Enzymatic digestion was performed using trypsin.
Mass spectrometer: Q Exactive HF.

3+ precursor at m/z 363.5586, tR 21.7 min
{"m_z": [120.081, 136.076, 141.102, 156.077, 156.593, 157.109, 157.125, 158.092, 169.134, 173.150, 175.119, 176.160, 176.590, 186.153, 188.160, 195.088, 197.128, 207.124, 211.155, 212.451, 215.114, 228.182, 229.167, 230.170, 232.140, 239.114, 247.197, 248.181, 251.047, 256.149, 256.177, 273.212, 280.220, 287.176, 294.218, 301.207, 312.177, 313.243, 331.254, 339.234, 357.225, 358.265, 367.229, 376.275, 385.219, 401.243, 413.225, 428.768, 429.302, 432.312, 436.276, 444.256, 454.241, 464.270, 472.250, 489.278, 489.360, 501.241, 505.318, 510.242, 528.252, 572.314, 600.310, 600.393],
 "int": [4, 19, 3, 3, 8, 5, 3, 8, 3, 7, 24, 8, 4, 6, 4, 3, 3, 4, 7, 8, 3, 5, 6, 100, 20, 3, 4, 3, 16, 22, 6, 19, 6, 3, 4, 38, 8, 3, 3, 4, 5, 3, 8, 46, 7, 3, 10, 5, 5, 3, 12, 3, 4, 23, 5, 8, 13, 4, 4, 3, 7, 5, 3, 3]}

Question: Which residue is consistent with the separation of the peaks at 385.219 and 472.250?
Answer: gap=87.031; residue=serine (S); residue mass=87.032

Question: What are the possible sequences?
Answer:
1. RVESQLK[TMT6plex], 98%

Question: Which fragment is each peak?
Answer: [(120.081, "b2-NH3++"), (228.182, "a2"), (230.170, "cleaved tag"), (256.177, "b2"), (357.225, "a3"), (358.265, "y1-H2O"), (376.275, "y1"), (385.219, "b3"), (444.256, "a4"), (454.241, "b4-H2O"), (472.250, "b4"), (489.360, "y2"), (572.314, "a5"), (600.310, "b5"), (600.393, "y3-NH3")]

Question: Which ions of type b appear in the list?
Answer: b2, b3, b4 and b5.